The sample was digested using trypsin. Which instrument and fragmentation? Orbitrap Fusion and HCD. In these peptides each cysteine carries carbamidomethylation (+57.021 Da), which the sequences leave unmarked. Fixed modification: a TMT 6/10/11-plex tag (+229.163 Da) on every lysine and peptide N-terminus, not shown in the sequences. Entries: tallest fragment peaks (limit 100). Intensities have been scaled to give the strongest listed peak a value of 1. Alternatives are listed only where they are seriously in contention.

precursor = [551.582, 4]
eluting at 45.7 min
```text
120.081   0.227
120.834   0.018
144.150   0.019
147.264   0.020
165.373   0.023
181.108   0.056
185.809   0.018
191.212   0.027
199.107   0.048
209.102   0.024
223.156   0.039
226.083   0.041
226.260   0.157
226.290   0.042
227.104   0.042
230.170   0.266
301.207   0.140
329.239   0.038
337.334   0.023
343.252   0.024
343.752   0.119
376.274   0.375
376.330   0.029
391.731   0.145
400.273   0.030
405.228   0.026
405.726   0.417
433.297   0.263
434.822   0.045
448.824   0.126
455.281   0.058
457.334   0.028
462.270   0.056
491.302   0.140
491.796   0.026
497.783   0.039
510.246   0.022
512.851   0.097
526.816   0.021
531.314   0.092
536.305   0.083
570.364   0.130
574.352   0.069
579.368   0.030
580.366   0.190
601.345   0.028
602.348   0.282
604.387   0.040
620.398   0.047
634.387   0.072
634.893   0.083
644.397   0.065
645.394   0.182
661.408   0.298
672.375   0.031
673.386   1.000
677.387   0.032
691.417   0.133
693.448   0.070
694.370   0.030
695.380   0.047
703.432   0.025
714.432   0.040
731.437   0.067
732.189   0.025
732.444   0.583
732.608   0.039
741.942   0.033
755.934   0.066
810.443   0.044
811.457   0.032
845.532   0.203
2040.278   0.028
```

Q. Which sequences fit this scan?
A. VKPLQDQNELFGK
Reliability: very strong, 99%
Lower-ranked matches: none in contention

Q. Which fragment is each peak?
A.
120.08	immonium F
230.17	whole tag
329.24	b1+
343.75	b2++
376.27	y1+
433.30	y2+
448.82	b4++
512.85	b5++
570.36	b6++
580.37	y3+
634.39	b7++
634.89	b7++ isotope
691.42	b8++
693.45	y4+
755.93	b9++

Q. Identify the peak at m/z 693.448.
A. That's y4+ at m/z 693.448, in other words the last 4 residues (LFGK), charge 1+.

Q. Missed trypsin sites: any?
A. Missed sites: 0.

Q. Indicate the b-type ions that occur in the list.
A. b1, b2, b4, b5, b6, b7, b8 and b9.

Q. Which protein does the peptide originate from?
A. Splicing factor 3A subunit 3 (SF3A3, Q12874), residues 200 to 212.